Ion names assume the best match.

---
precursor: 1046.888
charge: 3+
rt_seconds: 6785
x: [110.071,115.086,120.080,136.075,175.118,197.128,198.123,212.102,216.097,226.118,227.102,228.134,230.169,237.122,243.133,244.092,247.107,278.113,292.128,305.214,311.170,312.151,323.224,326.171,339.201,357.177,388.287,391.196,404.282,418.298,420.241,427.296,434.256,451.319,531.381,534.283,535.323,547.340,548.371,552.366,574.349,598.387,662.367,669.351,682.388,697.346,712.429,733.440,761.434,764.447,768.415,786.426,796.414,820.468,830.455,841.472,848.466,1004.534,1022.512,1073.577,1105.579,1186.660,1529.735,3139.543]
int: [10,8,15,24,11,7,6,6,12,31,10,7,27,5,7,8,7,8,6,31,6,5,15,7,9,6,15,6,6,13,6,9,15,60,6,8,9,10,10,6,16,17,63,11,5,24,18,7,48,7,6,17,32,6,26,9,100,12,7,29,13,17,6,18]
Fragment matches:
451.319 → y1 +K[+304.2071]
598.387 → y2 +F
712.429 → y3 +N
841.472 → y4 +E
1004.534 → y5 +Y
1105.579 → y6 +T
434.256 → b1 +[+304.2071]-E
547.340 → b2 +L
662.367 → b3 +D
761.434 → b4 +V
848.466 → b5 +S
1073.577 → b7 +PQ
1186.660 → b8 +L
830.455 → b5-H2O
733.440 → a4
820.468 → a5
198.123 → internal-PQ-CO
216.097 → internal-SQ
226.118 → internal-PQ
228.134 → internal-NL
243.133 → internal-LE
244.092 → internal-EN
278.113 → internal-YN
292.128 → internal-QY
339.201 → internal-PQL
357.177 → internal-NLE
391.196 → internal-YNL
120.080 → F immonium
136.075 → Y immonium
305.214 → whole tag
Top candidate: [+304.2071]-ELDVSPQLSQYNLELTYENFK[+304.2071]
Reliability: 99%
Monoisotopic mass: 3137.6418 Da; Matched intensity: 63%; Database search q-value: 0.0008; From protein: tRNA (guanine(37)-N(1))-methyltransferase (Trmt5, Q9D0C4); Location: 154-174; Observed mass: 3137.642 Da; Order taken from the database: P6-Q7, S9-L15

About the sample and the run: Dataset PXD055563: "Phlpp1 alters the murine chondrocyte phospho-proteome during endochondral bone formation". Species of origin: Mus musculus. Recorded for this sample: material: chondrocytes; extract: total protein (unenriched); fraction: 01. The digesting enzyme was trypsin. Tandem mass spectra were obtained on Orbitrap Fusion Lumos.